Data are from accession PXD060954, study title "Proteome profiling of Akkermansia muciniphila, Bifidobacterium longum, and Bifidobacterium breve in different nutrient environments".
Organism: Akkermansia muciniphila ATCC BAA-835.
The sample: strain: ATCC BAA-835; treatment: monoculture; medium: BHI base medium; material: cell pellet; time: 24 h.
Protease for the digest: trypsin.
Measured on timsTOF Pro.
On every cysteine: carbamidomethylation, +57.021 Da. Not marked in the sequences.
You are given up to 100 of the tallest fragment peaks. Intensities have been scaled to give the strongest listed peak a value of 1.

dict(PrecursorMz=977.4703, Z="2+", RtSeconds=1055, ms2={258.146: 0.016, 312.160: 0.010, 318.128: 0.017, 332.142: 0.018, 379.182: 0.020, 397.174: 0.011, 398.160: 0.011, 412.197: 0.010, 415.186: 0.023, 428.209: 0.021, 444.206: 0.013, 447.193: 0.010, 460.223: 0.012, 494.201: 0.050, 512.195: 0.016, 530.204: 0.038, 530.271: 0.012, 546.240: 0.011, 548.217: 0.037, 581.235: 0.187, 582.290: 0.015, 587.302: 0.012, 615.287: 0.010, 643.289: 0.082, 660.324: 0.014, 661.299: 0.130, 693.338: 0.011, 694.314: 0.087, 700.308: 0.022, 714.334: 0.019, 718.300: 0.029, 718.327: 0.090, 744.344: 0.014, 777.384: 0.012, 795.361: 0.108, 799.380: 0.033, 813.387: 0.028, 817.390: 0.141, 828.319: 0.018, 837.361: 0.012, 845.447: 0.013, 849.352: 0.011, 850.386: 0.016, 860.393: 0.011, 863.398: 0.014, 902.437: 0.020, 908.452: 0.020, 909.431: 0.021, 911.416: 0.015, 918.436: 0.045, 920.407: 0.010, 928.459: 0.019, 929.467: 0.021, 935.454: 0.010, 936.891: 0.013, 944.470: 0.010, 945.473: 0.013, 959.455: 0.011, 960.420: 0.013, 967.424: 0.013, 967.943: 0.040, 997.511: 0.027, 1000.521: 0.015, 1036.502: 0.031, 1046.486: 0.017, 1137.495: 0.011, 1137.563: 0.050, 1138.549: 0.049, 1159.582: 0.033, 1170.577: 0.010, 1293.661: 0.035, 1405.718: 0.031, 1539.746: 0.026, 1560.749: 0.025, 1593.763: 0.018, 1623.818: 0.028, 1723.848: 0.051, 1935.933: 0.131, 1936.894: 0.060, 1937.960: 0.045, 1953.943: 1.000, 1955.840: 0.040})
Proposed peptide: TETTDLGVTQLTLSN(+0.98)GM(+15.99)R
Confidence in the match: very strong, 98%
Calculated mass: 1952.9361 Da; Error: -5.1 ppm; Intensity explained: 67%; Bond coverage: 12 of 17; Protein match: Peptidase M16 domain protein (Amuc_0576, B2UPD6); Position in protein: 490-507
Identified fragments: 258.146 = internal GVT, 318.128 = internal TTD, 332.142 = b3, 415.186 = b4-H2O, 494.201 = y4, 530.204 = b5-H2O, 548.217 = b5, 581.235 = y5, 643.289 = b6-H2O, 661.299 = b6, 694.314 = y6, 700.308 = b7-H2O, 718.327 = b7, 795.361 = y7, 799.380 = b8-H2O, 817.390 = b8, 908.452 = y8, 918.436 = b9, 945.473 = parent-CH4SO 2+, 1036.502 = y9, 1046.486 = b10, 1137.563 = y10, 1159.582 = b11, 1293.661 = y12, 1723.848 = y16, 1953.943 = parent